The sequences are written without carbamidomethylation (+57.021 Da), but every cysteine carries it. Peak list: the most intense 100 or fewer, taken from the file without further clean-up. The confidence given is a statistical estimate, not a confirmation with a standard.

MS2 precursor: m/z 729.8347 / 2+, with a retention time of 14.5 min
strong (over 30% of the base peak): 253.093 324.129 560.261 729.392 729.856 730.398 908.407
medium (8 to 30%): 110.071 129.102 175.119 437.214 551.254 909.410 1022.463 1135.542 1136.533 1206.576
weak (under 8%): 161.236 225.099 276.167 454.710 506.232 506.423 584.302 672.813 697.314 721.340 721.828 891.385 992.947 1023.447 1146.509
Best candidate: N[+0.9840]HALNPNHPCQR
Reliability: highly likely, 90%
Mods: deamidation on N1
Mass error: -2.3 ppm
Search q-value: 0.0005
Order taken from the database: N1-H2, P6-N7, P9-Q11
Fragment assignments: 253.093 = b2; 908.407 = y7; 324.129 = b3; 560.261 = y4; 1022.463 = y8; 1135.542 = y9; 909.410 = y7 13C; 175.119 = y1; 551.254 = b5; 437.214 = b4; 1206.576 = y10; 110.071 = Imm-H; 697.314 = y5; 454.710 = y7++; 891.385 = y7-NH3; 225.099 = a2

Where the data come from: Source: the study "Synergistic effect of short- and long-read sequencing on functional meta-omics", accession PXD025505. The digesting enzyme was trypsin. The measurements were made on Q Exactive HF.